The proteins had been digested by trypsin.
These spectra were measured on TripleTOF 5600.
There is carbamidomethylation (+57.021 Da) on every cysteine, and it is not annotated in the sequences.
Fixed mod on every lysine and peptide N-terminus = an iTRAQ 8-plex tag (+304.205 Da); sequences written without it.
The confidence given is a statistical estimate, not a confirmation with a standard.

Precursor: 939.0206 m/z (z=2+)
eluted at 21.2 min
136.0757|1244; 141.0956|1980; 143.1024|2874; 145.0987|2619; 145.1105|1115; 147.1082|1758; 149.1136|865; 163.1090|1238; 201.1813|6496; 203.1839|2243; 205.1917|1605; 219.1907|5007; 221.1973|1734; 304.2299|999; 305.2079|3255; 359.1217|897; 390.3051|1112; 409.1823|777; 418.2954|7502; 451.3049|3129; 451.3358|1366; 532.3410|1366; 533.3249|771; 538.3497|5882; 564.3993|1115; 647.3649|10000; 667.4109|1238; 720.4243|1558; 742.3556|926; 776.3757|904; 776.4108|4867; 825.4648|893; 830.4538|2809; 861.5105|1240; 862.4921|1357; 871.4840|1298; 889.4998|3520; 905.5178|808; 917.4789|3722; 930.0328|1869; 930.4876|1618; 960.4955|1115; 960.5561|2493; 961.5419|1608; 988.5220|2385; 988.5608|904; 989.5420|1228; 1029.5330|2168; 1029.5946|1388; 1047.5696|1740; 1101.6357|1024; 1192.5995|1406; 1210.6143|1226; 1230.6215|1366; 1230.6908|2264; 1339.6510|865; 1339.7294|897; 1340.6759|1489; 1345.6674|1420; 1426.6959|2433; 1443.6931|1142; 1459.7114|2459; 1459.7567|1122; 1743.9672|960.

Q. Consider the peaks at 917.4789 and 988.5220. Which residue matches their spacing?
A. The gap equals 71.0431 and corresponds to alanine (A), which has a residue mass of 71.0371.

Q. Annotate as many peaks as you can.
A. y2+ = 538.3497, y4+ = 830.4538, y5+ = 917.4789, y6+ = 988.5220, y9+ = 1345.6674, y10+ = 1459.7114, b1+ = 418.2954, b2+ = 532.3410, b3+ = 647.3649, b4+ = 776.4108, b5+ = 889.4998, b7+ = 1047.5696, b8+ = 1210.6143, b9+ = 1339.6510, b10+ = 1426.6959, b5-H2O+ = 871.4840, b7-H2O+ = 1029.5330, b8-H2O+ = 1192.5995, a1+ = 390.3051, prec-NH3++ = 930.4876, internal NDE = 359.1217, imm Y = 136.0757

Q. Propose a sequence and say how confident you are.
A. LNDEIASYESK
Reliability: 99%